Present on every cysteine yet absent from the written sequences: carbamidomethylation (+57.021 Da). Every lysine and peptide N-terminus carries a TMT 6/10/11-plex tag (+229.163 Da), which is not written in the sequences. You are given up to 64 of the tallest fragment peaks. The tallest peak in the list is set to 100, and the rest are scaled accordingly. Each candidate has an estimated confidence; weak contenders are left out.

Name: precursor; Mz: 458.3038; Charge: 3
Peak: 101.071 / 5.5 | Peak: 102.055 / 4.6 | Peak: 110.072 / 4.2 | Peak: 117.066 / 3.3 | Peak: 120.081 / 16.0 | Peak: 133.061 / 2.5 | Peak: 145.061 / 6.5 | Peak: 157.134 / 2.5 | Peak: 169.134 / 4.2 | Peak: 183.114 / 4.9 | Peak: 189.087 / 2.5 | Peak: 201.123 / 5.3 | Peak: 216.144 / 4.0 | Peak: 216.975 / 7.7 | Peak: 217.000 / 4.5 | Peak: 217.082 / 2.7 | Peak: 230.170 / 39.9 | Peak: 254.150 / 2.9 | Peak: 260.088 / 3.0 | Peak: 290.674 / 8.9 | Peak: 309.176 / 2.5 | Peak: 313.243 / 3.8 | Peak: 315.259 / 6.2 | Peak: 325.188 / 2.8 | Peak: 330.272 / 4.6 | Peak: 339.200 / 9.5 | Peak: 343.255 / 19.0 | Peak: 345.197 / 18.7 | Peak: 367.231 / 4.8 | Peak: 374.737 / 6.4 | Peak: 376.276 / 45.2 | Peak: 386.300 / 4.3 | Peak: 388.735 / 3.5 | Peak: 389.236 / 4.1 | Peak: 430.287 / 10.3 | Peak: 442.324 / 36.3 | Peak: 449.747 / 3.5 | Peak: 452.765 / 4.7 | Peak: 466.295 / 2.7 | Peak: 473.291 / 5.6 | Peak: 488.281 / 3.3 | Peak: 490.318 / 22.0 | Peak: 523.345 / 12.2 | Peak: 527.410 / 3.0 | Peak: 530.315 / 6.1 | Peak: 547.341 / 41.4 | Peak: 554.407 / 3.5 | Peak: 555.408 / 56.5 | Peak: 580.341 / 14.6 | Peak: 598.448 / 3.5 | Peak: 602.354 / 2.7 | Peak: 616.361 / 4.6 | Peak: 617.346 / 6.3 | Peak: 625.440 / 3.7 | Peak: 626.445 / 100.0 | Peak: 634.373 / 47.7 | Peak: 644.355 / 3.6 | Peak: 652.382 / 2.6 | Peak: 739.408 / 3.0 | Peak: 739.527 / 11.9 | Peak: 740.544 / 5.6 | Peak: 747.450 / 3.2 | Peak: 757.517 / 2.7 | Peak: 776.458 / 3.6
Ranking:
- IVIALSGNK - 0.99
Intensity explained: 69%
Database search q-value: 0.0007
Taxon: Rattus norvegicus
Observed mass: 1371.890 Da
Peptide ends: one end was not made by the enzyme
Peak annotations:
int(SG-CO) 117.066
int(SG) 145.061
int(LS-H2O) 183.114
int(LS) 201.123
whole tag 230.170
y4-NH3(2+) 309.176
a1 315.259
b1 343.255
y1 376.276
b2 442.324
y7(2+) 466.295
y2-NH3 473.291
y2 490.318
a3 527.410
y3-NH3 530.315
y3 547.341
b3 555.408
a4 598.448
y4-H2O 616.361
y4-NH3 617.346
b4 626.445
y4 634.373
b5 739.527
y5 747.450

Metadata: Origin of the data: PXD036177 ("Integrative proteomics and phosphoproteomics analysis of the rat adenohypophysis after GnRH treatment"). organism=Rattus norvegicus. Sample details: material: adenohypophysis; multiplexed conditions: negative control and GnRH (gonadorelin) treated. The proteins were cleaved with trypsin. Peptides were fragmented with HCD and the spectra were recorded on Q Exactive HF.